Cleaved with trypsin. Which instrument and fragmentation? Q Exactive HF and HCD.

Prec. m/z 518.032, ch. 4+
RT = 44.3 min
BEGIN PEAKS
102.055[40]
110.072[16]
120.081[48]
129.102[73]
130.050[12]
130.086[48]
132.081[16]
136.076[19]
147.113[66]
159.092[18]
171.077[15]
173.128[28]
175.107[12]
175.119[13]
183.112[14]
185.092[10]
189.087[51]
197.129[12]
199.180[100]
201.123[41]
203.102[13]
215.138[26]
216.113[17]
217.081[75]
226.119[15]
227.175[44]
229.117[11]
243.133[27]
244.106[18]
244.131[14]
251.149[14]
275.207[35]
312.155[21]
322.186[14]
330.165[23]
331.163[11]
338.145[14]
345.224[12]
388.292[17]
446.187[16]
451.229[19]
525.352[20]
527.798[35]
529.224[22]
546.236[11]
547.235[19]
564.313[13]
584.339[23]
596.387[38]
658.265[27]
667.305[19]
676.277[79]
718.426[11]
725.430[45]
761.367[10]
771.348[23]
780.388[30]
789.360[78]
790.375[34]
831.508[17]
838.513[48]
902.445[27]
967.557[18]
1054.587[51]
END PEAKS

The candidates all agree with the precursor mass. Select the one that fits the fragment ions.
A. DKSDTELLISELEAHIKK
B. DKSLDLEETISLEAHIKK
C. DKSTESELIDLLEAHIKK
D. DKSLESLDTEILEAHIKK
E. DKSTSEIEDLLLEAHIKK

Final answer: A, DKSDTELLISELEAHIKK.

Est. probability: 0.99
Fragment assignments: imm(E) (102.055), imm(H) (110.072), y1-H2O (129.102), y1-NH3 (130.086), y1 (147.113), internal-IS-CO (173.128), internal-IS-H2O (183.112), internal-DT-CO (189.087), internal-LL-CO (199.180), internal-IS (201.123), internal-EL-CO (215.138), internal-DT (217.081), b2-H2O (226.119), internal-LL (227.175), internal-EL (243.133), b2 (244.131), internal-HI (251.149), y2 (275.207), internal-ISE-H2O (312.155), internal-AHI (322.186), internal-ISE (330.165), b3 (331.163), internal-EAH (338.145), y3 (388.292), b4 (446.187), internal-LEAH (451.229), y4 (525.352), y9^2+ (527.798), b5-H2O (529.224), b5 (547.235), y10^2+ (584.339), y5 (596.387), b6-H2O (658.265), b6 (676.277), y6 (725.430), a7 (761.367), b7-H2O (771.348), b7 (789.360), y7 (838.513), b8 (902.445), y8 (967.557), y9 (1054.587)